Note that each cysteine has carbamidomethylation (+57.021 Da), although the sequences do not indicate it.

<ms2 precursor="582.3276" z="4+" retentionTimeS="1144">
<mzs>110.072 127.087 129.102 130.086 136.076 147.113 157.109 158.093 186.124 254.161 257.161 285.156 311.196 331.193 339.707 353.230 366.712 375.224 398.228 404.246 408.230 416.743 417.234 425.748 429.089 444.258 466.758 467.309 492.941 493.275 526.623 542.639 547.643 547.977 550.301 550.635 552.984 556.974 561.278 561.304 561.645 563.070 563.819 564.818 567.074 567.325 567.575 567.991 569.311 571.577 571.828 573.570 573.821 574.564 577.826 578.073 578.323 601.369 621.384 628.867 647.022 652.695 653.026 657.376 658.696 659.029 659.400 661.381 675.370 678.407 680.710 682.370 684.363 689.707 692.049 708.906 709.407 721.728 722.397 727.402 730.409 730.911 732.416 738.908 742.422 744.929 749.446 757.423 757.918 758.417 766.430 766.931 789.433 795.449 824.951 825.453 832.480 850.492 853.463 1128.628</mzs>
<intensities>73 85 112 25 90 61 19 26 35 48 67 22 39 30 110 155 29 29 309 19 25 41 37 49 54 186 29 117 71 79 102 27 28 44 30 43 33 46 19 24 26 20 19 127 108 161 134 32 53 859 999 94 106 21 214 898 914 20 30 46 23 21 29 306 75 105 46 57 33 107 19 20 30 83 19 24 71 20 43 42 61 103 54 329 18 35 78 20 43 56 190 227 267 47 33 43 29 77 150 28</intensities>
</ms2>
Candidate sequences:
- RPVPK[Carbamyl]GATYGKPVHHGVNQLK (prob. 0.50)
- [Carbamyl]-RPVPKGATYGKPVHHGVNQLK (prob. 0.50)
Organism: Homo sapiens
Measured neutral mass: 2325.281 Da
Ion assignments, assuming the first:
m/z 578.323: precursor-NH3^4+i
m/z 578.073: precursor-NH3^4
m/z 738.908: y13^2
m/z 398.228: y7^2
m/z 657.376: y12^2
m/z 789.433: y14^2
m/z 766.931: b14^2+i
m/z 577.826: precursor-H2O^4
m/z 766.430: b14^2
m/z 353.230: b3
m/z 853.463: y16^2
m/z 564.818: y10^2
m/z 129.102: y1-H2O
m/z 339.707: b6^2
m/z 678.407: b6
m/z 659.029: y18^3+i
m/z 526.623: y14^3
m/z 136.076: imm Y
m/z 689.707: b19^3
m/z 493.275: y13^3+i
m/z 749.446: b7
m/z 850.492: b8
m/z 658.696: y18^3
m/z 110.072: imm H
m/z 492.941: y13^3
m/z 147.113: y1
m/z 661.381: b6-NH3
m/z 758.417: b14-NH3^2+i
m/z 732.416: b7-NH3
m/z 569.311: y16^3
m/z 425.748: b8^2
m/z 254.161: b2
m/z 795.449: y7
m/z 556.974: b15^3
m/z 628.867: y11^2
m/z 550.635: y15^3+i
m/z 825.453: y15^2+i
m/z 757.918: b14-NH3^2
m/z 727.402: b20^3
m/z 416.743: b8-H2O^2
m/z 311.196: b5^2
m/z 417.234: b8-NH3^2
m/z 186.124: internal-GK
m/z 824.951: y15^2
m/z 331.193: b6-NH3^2
m/z 550.301: y15^3
m/z 621.384: b5
m/z 466.758: y8^2
m/z 375.224: b7^2
m/z 366.712: b7-NH3^2
m/z 832.480: b8-H2O
m/z 1128.628: y10
m/z 130.086: y1-NH3
m/z 647.022: b18^3
m/z 757.423: b14-H2O^2
m/z 601.369: y5

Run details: Origin (species): Homo sapiens. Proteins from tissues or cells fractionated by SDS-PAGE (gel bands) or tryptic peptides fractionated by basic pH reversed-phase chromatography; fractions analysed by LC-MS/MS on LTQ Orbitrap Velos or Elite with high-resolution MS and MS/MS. Conditions of this sample: clinical group: histologically normal; time: adult; material: CD4+ T cells; extract: SDS-PAGE gel protein fractionation; method: gel fractionation, LTQ Orbitrap Velos; fraction: 04. Digested with trypsin. Fragment ions were generated by HCD.